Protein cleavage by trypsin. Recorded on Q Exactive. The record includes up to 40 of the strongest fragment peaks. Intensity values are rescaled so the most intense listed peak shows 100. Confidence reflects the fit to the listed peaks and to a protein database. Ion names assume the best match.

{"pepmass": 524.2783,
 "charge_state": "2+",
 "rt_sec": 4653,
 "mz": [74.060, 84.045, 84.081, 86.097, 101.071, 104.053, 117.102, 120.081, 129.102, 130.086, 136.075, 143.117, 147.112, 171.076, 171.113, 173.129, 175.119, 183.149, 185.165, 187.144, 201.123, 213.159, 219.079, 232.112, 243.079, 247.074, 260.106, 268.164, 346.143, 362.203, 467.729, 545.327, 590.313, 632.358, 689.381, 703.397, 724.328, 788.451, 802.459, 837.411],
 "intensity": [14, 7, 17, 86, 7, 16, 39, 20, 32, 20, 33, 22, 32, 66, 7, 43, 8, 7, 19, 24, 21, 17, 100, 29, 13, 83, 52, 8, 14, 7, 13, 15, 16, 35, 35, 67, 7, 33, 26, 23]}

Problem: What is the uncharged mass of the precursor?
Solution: That works out to 1046.542 Da: (m/z − 1.00728) × 2.

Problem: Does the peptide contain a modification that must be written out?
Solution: Yes, list carbamidomethylation on C2.

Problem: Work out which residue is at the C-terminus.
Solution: K, that is, lysine.

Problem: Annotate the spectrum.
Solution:
| m/z | ion |
|---|---|
| 147.112 | y1 +K |
| 362.203 | y3 +SQ |
| 590.313 | y5 +DL |
| 689.381 | y6 +V |
| 788.451 | y7 +V |
| 260.106 | b2 +VC[Carbamidomethyl] |
| 129.102 | y1-H2O |
| 130.086 | y1-NH3 |
| 232.112 | a2 |
| 84.045 | Imm-Q-NH3 |
| 84.081 | Imm-K-NH3 |
| 86.097 | Imm-L/I |
| 101.071 | Imm-Q |

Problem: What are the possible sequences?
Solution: VC[Carbamidomethyl]VVDLSQK [99%]
Further peaks fit a co-eluting peptide: DMVASGELVK, charge 2, m/z 524.77; its peaks: b2 247.074, b3 346.143, y5 545.327, y6 632.358, y7 703.397